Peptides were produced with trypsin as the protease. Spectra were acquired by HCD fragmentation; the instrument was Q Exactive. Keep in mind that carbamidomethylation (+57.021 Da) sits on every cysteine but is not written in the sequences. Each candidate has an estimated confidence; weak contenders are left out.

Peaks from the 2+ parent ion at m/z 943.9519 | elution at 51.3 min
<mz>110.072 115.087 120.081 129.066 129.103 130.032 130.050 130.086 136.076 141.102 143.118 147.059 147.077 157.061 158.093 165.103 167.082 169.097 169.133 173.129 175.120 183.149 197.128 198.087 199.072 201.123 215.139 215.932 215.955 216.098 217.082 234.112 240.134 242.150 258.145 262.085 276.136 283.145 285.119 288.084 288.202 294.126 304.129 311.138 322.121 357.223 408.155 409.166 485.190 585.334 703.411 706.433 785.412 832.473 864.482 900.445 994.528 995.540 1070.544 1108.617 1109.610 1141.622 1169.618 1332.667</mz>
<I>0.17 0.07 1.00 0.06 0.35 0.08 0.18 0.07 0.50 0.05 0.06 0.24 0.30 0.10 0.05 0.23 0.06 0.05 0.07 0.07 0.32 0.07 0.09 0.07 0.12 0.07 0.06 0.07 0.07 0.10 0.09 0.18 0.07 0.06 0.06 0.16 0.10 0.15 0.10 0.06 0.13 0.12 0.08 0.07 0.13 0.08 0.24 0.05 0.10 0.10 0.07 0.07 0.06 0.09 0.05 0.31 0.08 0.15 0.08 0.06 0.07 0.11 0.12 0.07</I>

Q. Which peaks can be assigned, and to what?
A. 147.077 is y1 +Q; 234.112 is y2 +S; 201.123 is b2 +IS; 357.223 is b3 +R; 585.334 is b5 +VE; 785.412 is b7 +AE; 900.445 is b8 +D; 1070.544 is b10 +LG; 129.066 is y1-H2O; 130.050 is y1-NH3; 216.098 is y2-H2O; 217.082 is y2-NH3; 173.129 is a2; 120.081 is imm. F; 136.076 is imm. Y

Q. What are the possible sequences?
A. ISRVEAEDLGIYFCSQ (prob. 99%)

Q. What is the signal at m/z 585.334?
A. The peak at m/z 585.334 belongs to b5, i.e. the first 5 residues (ISRVE), charge 1+.

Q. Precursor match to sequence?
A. The computed m/z is 943.9513; the error is therefore +0.7 ppm.